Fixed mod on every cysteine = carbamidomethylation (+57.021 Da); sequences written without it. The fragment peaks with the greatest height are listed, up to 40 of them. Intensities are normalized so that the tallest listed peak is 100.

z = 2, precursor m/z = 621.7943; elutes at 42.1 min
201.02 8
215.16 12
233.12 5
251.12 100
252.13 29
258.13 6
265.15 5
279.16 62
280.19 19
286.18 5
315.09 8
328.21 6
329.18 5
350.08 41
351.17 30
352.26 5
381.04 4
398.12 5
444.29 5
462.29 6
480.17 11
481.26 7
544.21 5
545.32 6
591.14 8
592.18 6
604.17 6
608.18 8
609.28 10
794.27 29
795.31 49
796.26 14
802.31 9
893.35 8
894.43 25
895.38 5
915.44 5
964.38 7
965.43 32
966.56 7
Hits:
1. DYAVWQEGFK, probability 0.99
Mods: none
Monoisotopic mass: 1241.5717 Da
Backbone bonds with an ion: 6 of 9
Measured neutral mass: 1241.574 Da
Assigned peaks: a2 at 251.12; b2 at 279.16; b3 at 350.08; y3 at 351.17; y3 isotope at 352.26; y4-H2O at 462.29; y4 at 480.17; y5-NH3 at 591.14; y5 at 608.18; y6 at 794.27; y7 at 893.35; y8 at 964.38

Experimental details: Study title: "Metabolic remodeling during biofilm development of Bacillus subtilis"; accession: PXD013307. Sample organism: Bacillus subtilis subsp. subtilis NCIB 3610 = ATCC 6051 = DSM 10. Sample details: strain: NCIB 3610; material: pellicle biofilm cells; time: 32 h. Proteins were digested with trypsin. The fragmentation method was HCD. Fragment m/z values are accurate only to about 0.5.